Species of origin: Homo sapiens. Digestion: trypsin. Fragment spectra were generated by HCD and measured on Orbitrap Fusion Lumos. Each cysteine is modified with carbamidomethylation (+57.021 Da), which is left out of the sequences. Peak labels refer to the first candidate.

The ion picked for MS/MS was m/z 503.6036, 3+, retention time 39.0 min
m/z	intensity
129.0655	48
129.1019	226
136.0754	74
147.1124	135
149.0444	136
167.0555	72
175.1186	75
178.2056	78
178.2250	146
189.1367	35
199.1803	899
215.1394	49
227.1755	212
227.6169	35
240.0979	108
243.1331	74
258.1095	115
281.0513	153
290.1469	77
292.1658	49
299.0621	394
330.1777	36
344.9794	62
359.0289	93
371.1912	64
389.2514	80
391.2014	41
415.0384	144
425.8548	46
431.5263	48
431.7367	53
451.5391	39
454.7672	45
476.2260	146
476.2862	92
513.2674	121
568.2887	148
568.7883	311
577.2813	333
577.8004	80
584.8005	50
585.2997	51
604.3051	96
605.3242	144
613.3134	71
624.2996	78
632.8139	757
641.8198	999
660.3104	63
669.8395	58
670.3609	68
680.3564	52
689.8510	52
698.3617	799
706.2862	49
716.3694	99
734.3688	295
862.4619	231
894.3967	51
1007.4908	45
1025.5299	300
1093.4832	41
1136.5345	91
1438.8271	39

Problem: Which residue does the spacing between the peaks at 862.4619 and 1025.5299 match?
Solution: Difference 163.0680, in line with tyrosine (Y) (residue mass 163.0633).

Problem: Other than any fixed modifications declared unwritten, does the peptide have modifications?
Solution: Yes; a diglycine remnant of ubiquitin on K10.

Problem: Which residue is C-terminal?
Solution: K, that is, lysine.

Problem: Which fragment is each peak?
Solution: 129.1019 y1-H2O; 136.0754 Imm-Y; 147.1124 y1; 199.1803 a2; 215.1394 int(LE-CO); 227.1755 b2; 240.0979 int(EQ-H2O); 243.1331 int(LE); 258.1095 int(EQ); 292.1658 int(YK); 330.1777 int(SK(gg)); 371.1912 int(LEQ); 389.2514 y2; 431.7367 y6(2+); 476.2862 y3; 513.2674 y7(2+); 568.2887 y8-H2O(2+); 568.7883 y8-NH3(2+); 605.3242 y4; 632.8139 y9-H2O(2+); 641.8198 y9(2+); 689.8510 y10-NH3(2+); 698.3617 y10(2+); 734.3688 y5; 862.4619 y6; 1025.5299 y7

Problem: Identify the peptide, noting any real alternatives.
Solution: LLEQYKEESK(gg)K, near certain, 99%